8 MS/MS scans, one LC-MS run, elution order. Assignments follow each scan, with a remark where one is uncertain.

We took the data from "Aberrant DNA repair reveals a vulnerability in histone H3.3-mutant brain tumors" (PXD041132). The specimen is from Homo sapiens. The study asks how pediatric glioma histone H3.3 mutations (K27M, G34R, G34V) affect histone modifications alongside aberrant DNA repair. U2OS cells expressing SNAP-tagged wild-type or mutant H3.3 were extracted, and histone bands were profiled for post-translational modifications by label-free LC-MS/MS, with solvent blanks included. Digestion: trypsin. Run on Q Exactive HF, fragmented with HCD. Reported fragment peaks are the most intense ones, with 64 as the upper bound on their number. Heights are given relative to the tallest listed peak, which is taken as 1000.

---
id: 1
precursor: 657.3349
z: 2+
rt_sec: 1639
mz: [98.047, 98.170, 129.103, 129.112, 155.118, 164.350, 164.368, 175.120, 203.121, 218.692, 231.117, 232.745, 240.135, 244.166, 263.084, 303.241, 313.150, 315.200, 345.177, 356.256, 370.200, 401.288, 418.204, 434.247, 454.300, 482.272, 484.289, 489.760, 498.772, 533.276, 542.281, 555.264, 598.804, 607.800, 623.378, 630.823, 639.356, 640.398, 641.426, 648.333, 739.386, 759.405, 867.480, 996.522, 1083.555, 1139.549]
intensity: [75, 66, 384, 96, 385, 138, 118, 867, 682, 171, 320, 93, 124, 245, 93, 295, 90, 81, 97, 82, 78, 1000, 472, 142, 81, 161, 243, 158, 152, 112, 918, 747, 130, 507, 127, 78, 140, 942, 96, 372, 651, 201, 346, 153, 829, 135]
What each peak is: 175.120 is y1 +R, 418.204 is y4 +GAD, 555.264 is y5 +H, 739.386 is y6 +K[Propionyl], 370.200 is y6(2+), 867.480 is y7 +K, 434.247 is y7(2+), 996.522 is y8 +E, 1083.555 is y9 +S, 542.281 is y9(2+), 607.800 is y10(2+) +M, 231.117 is b2 +VM, 759.405 is b6, 1139.549 is b10, 489.760 is y8-H2O(2+), 533.276 is y9-H2O(2+), 203.121 is a2, 648.333 is parent-H2O(2+), 345.177 is internal SEK, 129.112 is Imm-R
Assignment: VMSEKK[Propionyl]HGADR
Conf.: 0.90
Chemical formula: C54H92N18O18S
Calculated mass: 1312.6558 Da
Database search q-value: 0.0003
From protein: Protein phosphatase 1A (PPM1A, P35813)
Precursor neutral mass: 1312.655 Da
Stretches of unproven order: G8-D10

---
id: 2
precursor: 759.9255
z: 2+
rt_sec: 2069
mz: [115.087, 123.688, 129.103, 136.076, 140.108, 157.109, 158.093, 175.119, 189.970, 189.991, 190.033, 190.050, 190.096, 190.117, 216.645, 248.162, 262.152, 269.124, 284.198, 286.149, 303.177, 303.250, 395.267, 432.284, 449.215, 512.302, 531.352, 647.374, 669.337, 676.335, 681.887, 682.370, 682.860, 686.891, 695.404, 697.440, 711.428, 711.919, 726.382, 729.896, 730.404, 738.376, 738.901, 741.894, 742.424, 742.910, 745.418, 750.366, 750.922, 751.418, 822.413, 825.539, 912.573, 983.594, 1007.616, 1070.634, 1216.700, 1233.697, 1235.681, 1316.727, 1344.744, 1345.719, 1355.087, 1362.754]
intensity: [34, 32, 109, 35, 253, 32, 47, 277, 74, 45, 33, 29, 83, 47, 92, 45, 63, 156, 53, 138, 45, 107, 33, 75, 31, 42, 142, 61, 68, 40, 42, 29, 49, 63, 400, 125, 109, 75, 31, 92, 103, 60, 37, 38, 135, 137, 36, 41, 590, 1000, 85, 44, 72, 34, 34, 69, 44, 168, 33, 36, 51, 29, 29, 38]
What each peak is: 175.119 is y1 +R, 303.177 is y3 +GA, 697.440 is y6 +PLK[Propionyl], 825.539 is y7 +K, 912.573 is y8 +S, 983.594 is y9 +A, 1070.634 is y10 +S, 1233.697 is y11 +Y, 695.404 is y12(2+) +R, 286.149 is b2 +ER, 449.215 is b3 +Y, 822.413 is b7, 1344.744 is b12, 157.109 is y1-H2O, 158.093 is y1-NH3, 686.891 is y12-NH3(2+), 269.124 is b2-NH3, 1316.727 is a12, 750.922 is parent-H2O(2+), 751.418 is parent-NH3(2+), 395.267 is internal PLK[Propionyl], 136.076 is Imm-Y
Assignment: ERYSASKPLK[Propionyl]GAR
Conf.: 0.90
Chemical formula: C66H111N21O20
Calculated mass: 1517.8314 Da
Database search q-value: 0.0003
From protein: Adenosylhomocysteinase (AHCY, P23526)
Precursor neutral mass: 1517.836 Da
Stretches of unproven order: P8-K10, G11-A12

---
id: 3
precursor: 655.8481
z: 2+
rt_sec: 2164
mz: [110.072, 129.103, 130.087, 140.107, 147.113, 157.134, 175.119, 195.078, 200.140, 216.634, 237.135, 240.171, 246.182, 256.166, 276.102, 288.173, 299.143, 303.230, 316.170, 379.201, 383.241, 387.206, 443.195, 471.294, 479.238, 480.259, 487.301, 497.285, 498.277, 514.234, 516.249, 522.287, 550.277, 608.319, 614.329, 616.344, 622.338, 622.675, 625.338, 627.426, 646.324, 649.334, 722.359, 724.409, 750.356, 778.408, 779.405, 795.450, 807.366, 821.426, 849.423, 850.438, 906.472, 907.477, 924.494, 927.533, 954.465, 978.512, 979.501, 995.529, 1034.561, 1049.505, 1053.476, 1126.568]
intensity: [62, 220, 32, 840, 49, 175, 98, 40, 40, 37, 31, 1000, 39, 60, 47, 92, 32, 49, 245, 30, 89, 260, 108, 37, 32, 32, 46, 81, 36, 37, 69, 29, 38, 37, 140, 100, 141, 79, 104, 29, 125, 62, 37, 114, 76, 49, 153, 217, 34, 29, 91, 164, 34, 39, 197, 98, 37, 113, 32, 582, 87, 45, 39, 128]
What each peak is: 147.113 is y1 +K, 246.182 is y2 +V, 383.241 is y3 +H, 497.285 is y4 +N, 625.338 is y5 +Q, 724.409 is y6 +V, 795.450 is y7 +A, 924.494 is y8 +E, 995.529 is y9 +A, 1126.568 is y10 +M, 316.170 is b2 +K[Propionyl]M, 387.206 is b3 +A, 516.249 is b4 +E, 129.103 is y1-H2O, 130.087 is y1-NH3, 480.259 is y4-NH3, 608.319 is y5-NH3, 906.472 is y8-H2O, 978.512 is y9-NH3, 299.143 is b2-NH3, 157.134 is a1, 288.173 is a2, 479.238 is internal VQNH, 110.072 is Imm-H, 907.477 is y8-H2O iso1
Assignment: K[Propionyl]MAEAVQNHVK
Conf.: 0.90
Chemical formula: C56H95N17O17S
Calculated mass: 1309.6813 Da
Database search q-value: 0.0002
From protein: Thioredoxin reductase 2, mitochondrial (TXNRD2, Q9NNW7)
Precursor neutral mass: 1309.682 Da
Stretches of unproven order: none

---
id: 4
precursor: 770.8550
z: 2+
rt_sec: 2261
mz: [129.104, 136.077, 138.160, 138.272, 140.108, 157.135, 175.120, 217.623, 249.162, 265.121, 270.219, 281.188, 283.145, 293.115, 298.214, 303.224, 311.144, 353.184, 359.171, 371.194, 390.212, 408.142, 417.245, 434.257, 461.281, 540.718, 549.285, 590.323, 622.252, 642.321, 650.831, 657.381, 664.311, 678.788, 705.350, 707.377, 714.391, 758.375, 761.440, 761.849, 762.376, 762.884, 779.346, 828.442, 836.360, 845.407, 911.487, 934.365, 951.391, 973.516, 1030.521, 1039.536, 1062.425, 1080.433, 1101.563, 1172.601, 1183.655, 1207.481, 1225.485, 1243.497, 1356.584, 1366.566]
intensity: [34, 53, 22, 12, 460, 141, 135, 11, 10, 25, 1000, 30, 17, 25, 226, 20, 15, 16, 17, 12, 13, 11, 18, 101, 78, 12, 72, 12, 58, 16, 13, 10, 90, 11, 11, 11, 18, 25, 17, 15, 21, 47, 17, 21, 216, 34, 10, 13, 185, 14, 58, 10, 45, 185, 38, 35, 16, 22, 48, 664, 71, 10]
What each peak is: 175.120 is y1 +R, 434.257 is y3 +MK, 549.285 is y4 +D, 664.311 is y5 +D, 779.346 is y6 +D, 836.360 is y7 +G, 951.391 is y8 +D, 1080.433 is y9 +E, 540.718 is y9(2+), 1243.497 is y10 +Y, 622.252 is y10(2+), 1356.584 is y11 +I, 678.788 is y11(2+), 298.214 is b2 +K[Propionyl]I, 461.281 is b3 +Y, 590.323 is b4 +E, 705.350 is b5 +D, 762.376 is b6 +G, 934.365 is y8-NH3, 1062.425 is y9-H2O, 1225.485 is y10-H2O, 281.188 is b2-NH3, 157.135 is a1, 270.219 is a2, 761.849 is parent-H2O(2+), 265.121 is internal YE-CO, 293.115 is internal YE, 408.142 is internal YED, 136.077 is Imm-Y
Assignment: K[Propionyl]IYEDGDDDMKR
Conf.: 0.90
Chemical formula: C64H101N17O25S
Calculated mass: 1539.6875 Da
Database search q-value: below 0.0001
From protein: Calcyclin-binding protein (CACYBP, Q9HB71)
Precursor neutral mass: 1539.695 Da
Stretches of unproven order: M10-K11

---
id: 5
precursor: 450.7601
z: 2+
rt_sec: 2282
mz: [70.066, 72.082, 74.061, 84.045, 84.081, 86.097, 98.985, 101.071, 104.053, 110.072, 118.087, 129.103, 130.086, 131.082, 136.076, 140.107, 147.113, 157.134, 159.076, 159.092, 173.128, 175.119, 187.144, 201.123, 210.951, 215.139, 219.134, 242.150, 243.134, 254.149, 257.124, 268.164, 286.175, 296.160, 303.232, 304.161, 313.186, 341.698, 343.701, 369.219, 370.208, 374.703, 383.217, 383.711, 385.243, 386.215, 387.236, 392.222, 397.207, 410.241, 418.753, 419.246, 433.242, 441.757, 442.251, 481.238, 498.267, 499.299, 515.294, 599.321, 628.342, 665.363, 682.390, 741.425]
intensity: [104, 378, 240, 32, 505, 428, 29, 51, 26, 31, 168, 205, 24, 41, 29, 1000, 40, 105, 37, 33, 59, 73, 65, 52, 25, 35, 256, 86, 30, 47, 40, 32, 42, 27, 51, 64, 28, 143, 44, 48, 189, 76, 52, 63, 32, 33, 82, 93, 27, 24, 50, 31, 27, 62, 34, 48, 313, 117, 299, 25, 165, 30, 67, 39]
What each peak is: 118.087 is y1 +V, 219.134 is y2 +T, 242.150 is b2 +K[Propionyl]G, 370.208 is b3 +Q, 498.267 is b4 +Q, 682.390 is b5 +K[Propionyl], 341.698 is b5(2+), 392.222 is b6(2+) +T, 201.123 is y2-H2O, 385.243 is y3-H2O, 481.238 is b4-NH3, 665.363 is b5-NH3, 383.217 is b6-H2O(2+), 383.711 is b6-NH3(2+), 157.134 is a1, 441.757 is parent-H2O(2+), 442.251 is parent-NH3(2+), 72.082 is Imm-V, 74.061 is Imm-T, 84.045 is Imm-Q-NH3, 101.071 is Imm-Q
Assignment: K[Propionyl]GQQK[Propionyl]TV
Conf.: 0.40
Alternative assignments: [Propionyl]-KGQQK[Propionyl]TV [0.15]; another sequence or form [0.45]
Precursor neutral mass: 899.506 Da

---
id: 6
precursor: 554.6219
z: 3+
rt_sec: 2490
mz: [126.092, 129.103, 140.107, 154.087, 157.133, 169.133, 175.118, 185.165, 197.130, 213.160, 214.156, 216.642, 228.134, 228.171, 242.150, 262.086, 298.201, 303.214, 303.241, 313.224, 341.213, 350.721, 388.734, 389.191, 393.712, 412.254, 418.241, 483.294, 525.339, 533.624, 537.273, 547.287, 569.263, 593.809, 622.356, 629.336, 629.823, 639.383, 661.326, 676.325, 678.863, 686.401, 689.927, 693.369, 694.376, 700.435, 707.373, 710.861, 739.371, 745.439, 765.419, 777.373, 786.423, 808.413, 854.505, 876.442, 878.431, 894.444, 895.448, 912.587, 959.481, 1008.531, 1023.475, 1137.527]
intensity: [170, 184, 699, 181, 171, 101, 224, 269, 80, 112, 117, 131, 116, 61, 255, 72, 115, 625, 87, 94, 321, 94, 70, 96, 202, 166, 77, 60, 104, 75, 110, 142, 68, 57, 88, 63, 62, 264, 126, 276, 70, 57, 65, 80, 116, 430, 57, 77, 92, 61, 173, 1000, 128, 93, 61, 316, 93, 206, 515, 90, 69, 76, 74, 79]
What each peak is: 175.118 is y1 +R, 303.214 is y2 +K, 418.241 is y3 +D, 547.287 is y4 +E, 676.325 is y5 +E, 777.373 is y6 +T, 389.191 is y6(2+), 876.442 is y7 +V, 1023.475 is y8 +M[Oxidation], 1137.527 is y9 +N, 569.263 is y9(2+), 661.326 is y11(2+) +AI, 710.861 is y12(2+) +V, 739.371 is y13(2+) +G, 242.150 is b2 +[Propionyl]-KG, 341.213 is b3 +V, 412.254 is b4 +A, 525.339 is b5 +I, 639.383 is b6 +N, 786.423 is b7 +M[Oxidation], 393.712 is b7(2+), 959.481 is y8-CH4SO, 678.863 is y12-CH4SO(2+), 707.373 is y13-CH4SO(2+), 622.356 is b6-NH3, 157.133 is a1, 214.156 is a2, 313.224 is a3, 228.134 is internal IN, 262.086 is internal NM[Oxidation]
Assignment: [Propionyl]-KGVAINM[Oxidation]VTEEDKR
Conf.: 0.70
Alternative assignments: K[Propionyl]GVAINM[Oxidation]VTEEDKR [0.15]
From protein: Eukaryotic initiation factor 4A-I (EIF4A1, P60842)
Precursor neutral mass: 1660.844 Da

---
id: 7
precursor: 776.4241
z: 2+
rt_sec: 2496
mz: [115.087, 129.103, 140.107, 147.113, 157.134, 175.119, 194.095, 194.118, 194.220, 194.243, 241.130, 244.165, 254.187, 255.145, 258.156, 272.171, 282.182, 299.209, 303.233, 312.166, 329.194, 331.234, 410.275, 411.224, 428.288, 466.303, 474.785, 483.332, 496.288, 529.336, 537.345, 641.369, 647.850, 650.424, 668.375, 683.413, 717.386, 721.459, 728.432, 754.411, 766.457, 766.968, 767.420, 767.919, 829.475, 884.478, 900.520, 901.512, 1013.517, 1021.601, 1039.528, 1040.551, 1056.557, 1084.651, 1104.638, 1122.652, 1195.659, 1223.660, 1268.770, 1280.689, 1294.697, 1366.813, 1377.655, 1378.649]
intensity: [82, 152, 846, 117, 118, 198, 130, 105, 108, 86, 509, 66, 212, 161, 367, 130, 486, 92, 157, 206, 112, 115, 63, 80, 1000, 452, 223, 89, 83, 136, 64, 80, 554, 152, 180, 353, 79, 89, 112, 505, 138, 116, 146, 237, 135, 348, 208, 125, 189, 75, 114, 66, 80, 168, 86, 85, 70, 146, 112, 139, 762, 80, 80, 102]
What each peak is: 175.119 is y1 +R, 272.171 is y2 +P, 329.194 is y3 +G, 641.369 is y5 +QK[Propionyl], 884.478 is y7 +GW, 1013.517 is y8 +E, 1294.697 is y10 +PK[Propionyl], 647.850 is y10(2+), 258.156 is b2 +TR, 668.375 is b5 +PK[Propionyl]E, 1039.528 is b8 +GWQ, 1223.660 is b9 +K[Propionyl], 1280.689 is b10 +G, 255.145 is y2-NH3, 312.166 is y3-NH3, 496.288 is y4-NH3, 717.386 is y11-NH3(2+), 241.130 is b2-NH3, 1195.659 is a9, 767.420 is parent-H2O(2+), 767.919 is parent-NH3(2+), 411.224 is internal PK[Propionyl]E
Assignment: TRPK[Propionyl]EGWQK[Propionyl]GPR
Conf.: 0.90
Chemical formula: C69H110N22O19
Calculated mass: 1550.8318 Da
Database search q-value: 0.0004
From protein: DAZ-associated protein 1 (DAZAP1, Q96EP5)
Precursor neutral mass: 1550.834 Da
Stretches of unproven order: T1-R2, P3-K4, G6-W7

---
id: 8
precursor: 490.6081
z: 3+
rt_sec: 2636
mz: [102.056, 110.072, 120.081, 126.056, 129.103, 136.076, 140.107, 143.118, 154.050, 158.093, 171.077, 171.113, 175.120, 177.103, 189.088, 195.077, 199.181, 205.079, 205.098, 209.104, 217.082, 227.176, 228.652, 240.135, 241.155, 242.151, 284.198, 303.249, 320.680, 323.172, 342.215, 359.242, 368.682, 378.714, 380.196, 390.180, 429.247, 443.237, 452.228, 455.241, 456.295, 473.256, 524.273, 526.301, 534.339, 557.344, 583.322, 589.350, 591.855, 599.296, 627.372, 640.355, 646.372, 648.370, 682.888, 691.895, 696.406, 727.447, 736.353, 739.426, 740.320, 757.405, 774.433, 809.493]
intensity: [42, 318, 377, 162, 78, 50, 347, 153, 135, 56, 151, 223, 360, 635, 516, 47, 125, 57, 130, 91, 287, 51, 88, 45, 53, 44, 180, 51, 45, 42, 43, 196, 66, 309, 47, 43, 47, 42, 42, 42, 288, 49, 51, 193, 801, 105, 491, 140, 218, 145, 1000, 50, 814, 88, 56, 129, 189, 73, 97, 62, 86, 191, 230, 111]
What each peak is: 175.120 is y1 +R, 359.242 is y3 +LA, 456.295 is y4 +P, 228.652 is y4(2+), 557.344 is y5 +T, 727.447 is y7 +GL, 534.339 is y9(2+) +K[Propionyl]R, 591.855 is y10(2+) +D, 627.372 is y11(2+) +A, 691.895 is y12(2+) +E, 217.082 is b2 +SE, 158.093 is y1-NH3, 342.215 is y3-NH3, 682.888 is y12-H2O(2+), 189.088 is a2, 102.056 is Imm-E
Assignment: SEADK[Propionyl]RGLTPLAR
Conf.: 0.85
Alternative assignments: another sequence or form [0.15]
Chemical formula: C62H108N20O21
Calculated mass: 1468.7998 Da
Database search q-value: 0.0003
From protein: Acetyl-CoA acetyltransferase, cytosolic (ACAT2, Q9BWD1)
Precursor neutral mass: 1468.802 Da
Stretches of unproven order: K5-R6, G7-L8, L11-A12